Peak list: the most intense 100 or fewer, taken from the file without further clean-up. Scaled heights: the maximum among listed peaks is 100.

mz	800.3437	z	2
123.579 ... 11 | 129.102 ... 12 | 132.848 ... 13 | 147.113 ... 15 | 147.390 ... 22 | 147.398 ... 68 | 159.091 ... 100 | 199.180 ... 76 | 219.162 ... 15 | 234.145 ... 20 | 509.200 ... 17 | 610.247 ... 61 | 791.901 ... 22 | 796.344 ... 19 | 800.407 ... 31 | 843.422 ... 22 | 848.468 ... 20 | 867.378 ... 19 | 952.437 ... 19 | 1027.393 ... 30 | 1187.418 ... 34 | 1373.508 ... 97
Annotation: 147.113 = y1, 234.145 = y2, 509.200 = y4, 610.247 = y5, 796.344 = y6, 867.378 = y7, 1027.393 = y8, 1187.418 = y9, 1373.508 = y10, 129.102 = y1-H2O, 199.180 = a2, 159.091 = imm(W)
Leading candidate: IIWC[+57.0215]C[+57.0215]AWTC[+57.0215]DSK (firm)
Chemical formula: C69H102N18O20S3; Precursor mass error: +3.0 ppm; Explained intensity: 67%; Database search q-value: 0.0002; Protein: Elongator complex protein 2 (LOC113504443, A0A7E5WQA6); Neutral mass: 1598.673 Da

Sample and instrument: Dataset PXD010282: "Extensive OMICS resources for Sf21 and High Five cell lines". Species listed for the study: Spodoptera frugiperda and Trichoplusia ni. Experimental condition: strain: High Five; material: cells; extract: tryptic peptides, high pH reversed-phase prefractionated; method: MaxQuant Andromeda peak list, HCD FTMS. Protease: trypsin. Peaks come from MaxQuant's processed lists, in which most multiply charged fragments are given as 1+.